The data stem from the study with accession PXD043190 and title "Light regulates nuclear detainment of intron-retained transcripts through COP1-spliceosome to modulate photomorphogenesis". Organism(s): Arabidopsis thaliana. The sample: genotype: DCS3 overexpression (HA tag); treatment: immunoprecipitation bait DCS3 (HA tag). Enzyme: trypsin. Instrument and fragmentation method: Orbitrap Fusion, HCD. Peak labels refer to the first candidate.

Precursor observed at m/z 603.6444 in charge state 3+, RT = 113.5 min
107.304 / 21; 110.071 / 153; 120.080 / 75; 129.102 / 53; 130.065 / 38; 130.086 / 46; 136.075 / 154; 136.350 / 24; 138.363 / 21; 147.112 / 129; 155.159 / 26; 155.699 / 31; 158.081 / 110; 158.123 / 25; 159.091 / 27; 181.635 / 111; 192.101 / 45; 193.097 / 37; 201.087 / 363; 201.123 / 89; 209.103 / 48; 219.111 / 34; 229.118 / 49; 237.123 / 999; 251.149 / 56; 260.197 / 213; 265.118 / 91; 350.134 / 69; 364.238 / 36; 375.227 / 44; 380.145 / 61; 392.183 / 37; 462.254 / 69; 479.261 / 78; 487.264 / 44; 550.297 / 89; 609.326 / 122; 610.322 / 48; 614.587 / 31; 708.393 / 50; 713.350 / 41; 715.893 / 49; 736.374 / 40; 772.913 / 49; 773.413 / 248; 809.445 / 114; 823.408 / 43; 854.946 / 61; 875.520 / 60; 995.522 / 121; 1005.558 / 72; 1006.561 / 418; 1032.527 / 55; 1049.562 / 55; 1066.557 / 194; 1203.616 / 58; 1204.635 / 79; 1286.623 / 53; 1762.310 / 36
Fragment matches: 147.112 -> y1 | 260.197 -> y2 | 375.227 -> y3 | 462.254 -> y4 | 609.326 -> y5 | 809.445 -> y7 | 995.522 -> y8 | 1066.557 -> y9 | 1203.616 -> y10 | 772.913 -> y13(2+) | 265.118 -> b2 | 380.145 -> b3 | 129.102 -> y1-H2O | 130.086 -> y1-NH3 | 237.123 -> a2 | 201.123 -> internal SI | 209.103 -> internal HA | 229.118 -> internal DL | 251.149 -> internal LH | 350.134 -> internal FSD | 392.183 -> internal YDL | 479.261 -> internal DLLH | 110.071 -> H immonium | 120.080 -> F immonium | 136.075 -> Y immonium | 159.091 -> W immonium
Peptide: TYDLLHAWSIFSDIK (near certain)
Chemical formula: C86H125N19O24 | Error: -1.7 ppm | Matched intensity: 56% | Taxon: Arabidopsis thaliana